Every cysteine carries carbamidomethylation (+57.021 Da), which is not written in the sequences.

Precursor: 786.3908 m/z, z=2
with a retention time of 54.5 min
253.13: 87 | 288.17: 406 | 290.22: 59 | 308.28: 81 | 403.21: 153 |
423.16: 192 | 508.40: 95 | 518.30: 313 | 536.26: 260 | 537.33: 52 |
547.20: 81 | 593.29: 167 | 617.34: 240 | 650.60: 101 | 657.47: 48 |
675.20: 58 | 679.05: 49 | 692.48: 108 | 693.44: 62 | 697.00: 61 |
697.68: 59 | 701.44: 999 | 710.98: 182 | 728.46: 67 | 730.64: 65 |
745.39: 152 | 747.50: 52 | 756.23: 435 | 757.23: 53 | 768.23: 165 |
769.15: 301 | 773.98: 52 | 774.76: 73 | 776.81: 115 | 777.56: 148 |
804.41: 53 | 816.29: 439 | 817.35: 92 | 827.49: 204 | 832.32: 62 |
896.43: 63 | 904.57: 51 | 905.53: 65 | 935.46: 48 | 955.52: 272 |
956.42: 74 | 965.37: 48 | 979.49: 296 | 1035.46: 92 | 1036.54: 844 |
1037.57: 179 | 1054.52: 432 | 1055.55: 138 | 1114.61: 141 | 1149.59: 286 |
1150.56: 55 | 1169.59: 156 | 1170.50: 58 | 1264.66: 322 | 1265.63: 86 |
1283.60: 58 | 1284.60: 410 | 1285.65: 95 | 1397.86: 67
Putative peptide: AVHDLGYAQVN(deam)DIR, almost certain
Modified residues: deamidation on N11
Formula: C68H106N20O23
Calculated monoisotopic mass: 1570.7740 Da
Mass error: -4.4 ppm
Share of listed intensity explained: 77%
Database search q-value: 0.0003
Observed mass: 1570.767 Da
Residues the ladder does not order: A1-V2
Matched peaks: 288.17 (y2), 403.21 (y3), 518.30 (y4), 617.34 (y5), 745.39 (y6), 816.29 (y7), 979.49 (y8), 1036.54 (y9), 1149.59 (y10), 1264.66 (y11), 701.44 (y12++), 308.28 (b3), 423.16 (b4), 536.26 (b5), 593.29 (b6), 756.23 (b7), 827.49 (b8), 955.52 (b9), 1054.52 (b10), 1169.59 (b11), 1284.60 (b12), 1397.86 (b13), 692.48 (y12-H2O++), 290.22 (b3-H2O), 777.56 (p-H2O++), 537.33 (b5 13C), 757.23 (b7 13C), 817.35 (y7 13C), 956.42 (b9 13C), 1037.57 (y9 13C), 1055.55 (b10 13C), 1150.56 (y10 13C), 1170.50 (b11 13C), 1265.63 (y11 13C), 1285.65 (b12 13C)

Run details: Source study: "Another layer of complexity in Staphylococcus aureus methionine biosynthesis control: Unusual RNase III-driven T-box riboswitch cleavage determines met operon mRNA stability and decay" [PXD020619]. Sample organism: Staphylococcus aureus subsp. aureus str. Newman. Sample conditions: strain: Newman; material: cells; medium: chemically defined medium without methionine; treatment: methionine addition after methionine deprivation; dose: 10 mM methionine; time: 240 min after methionine addition; method: Orbitrap Elite, label-free. The digest was prepared with trypsin. Method used for fragmentation: CID. Fragment tolerance: 0.5 m/z.